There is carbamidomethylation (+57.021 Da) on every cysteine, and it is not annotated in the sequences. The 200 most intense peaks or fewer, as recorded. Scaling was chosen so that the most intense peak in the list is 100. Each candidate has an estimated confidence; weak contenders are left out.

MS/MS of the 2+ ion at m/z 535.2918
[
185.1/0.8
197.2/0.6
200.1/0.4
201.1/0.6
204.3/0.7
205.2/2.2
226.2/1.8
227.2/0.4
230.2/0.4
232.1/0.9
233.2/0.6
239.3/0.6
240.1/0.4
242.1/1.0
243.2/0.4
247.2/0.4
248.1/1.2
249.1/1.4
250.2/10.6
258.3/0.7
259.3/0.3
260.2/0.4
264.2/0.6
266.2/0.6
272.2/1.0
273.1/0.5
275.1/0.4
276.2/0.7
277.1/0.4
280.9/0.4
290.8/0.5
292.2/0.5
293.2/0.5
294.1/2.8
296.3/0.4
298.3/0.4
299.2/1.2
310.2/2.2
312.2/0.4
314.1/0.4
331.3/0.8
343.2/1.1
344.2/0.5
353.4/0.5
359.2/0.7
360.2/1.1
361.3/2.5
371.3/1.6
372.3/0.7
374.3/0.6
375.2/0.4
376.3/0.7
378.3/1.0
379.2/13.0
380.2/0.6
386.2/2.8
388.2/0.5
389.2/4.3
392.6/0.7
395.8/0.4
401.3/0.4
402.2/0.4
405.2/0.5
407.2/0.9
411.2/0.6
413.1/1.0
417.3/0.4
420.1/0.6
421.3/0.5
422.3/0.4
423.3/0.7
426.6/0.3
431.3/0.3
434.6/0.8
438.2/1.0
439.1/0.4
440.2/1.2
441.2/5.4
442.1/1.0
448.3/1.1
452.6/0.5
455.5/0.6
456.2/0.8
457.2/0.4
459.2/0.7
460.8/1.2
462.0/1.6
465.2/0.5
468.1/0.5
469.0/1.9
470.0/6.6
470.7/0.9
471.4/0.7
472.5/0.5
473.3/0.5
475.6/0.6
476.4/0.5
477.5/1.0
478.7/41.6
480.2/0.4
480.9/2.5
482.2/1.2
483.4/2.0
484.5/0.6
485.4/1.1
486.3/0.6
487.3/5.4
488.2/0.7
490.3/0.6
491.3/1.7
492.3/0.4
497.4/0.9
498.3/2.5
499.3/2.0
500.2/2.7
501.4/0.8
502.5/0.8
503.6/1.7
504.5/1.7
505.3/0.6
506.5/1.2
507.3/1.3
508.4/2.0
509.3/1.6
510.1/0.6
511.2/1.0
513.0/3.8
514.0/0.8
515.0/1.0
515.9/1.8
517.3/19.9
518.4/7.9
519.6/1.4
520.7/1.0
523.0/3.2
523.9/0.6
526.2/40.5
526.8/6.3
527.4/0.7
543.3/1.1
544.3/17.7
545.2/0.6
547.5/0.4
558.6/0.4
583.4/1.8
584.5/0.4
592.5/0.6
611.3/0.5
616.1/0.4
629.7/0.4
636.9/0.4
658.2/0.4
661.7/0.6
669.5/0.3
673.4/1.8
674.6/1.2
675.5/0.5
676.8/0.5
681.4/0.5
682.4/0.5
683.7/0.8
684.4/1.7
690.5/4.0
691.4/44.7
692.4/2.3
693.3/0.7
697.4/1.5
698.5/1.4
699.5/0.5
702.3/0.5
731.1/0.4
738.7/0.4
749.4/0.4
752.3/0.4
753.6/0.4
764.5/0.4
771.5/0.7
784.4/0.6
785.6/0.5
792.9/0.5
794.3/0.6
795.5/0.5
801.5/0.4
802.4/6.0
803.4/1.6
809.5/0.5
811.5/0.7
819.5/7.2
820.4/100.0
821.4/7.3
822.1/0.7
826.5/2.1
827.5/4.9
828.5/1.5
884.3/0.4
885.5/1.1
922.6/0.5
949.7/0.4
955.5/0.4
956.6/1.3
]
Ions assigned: 386.2 y(3) | 487.3 y(4) | 544.3 y(5) | 691.4 y(6) | 820.4 y(7) | 478.7 y(8)^2 | 250.2 b(2) | 379.2 b(3) | 802.4 y(7)-18 | 361.3 b(3)-18 | 508.4 b(4)-18 | 526.2 precursor-18^2 | 380.2 b(3) 13C | 488.2 y(4) 13C | 545.2 y(5) 13C | 692.4 y(6) 13C | 803.4 y(7)-18 13C | 821.4 y(7) 13C
Peptide: IK(+8)EFGTSNR(+10)
Assignment confidence: firm
Modified residues: a heavy SILAC label on K2 and a heavy SILAC label on R9; Molecular formula: C33[13C]12H74N8[15N]6O15; Error: +0.7 ppm; Species: Staphylococcus aureus; Neutral mass: 1068.569 Da

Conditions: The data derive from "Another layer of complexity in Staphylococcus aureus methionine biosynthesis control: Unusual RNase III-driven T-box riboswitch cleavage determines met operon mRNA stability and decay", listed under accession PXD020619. In terms of species, the sample is from Staphylococcus aureus subsp. aureus str. Newman. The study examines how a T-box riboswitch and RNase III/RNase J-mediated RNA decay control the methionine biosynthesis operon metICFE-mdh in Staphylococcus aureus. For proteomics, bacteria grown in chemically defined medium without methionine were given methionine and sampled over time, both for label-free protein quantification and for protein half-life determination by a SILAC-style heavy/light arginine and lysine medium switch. Digestion protease: trypsin. For these spectra the fragmentation method was CID. The fragment scans are low resolution (about ±0.5 m/z).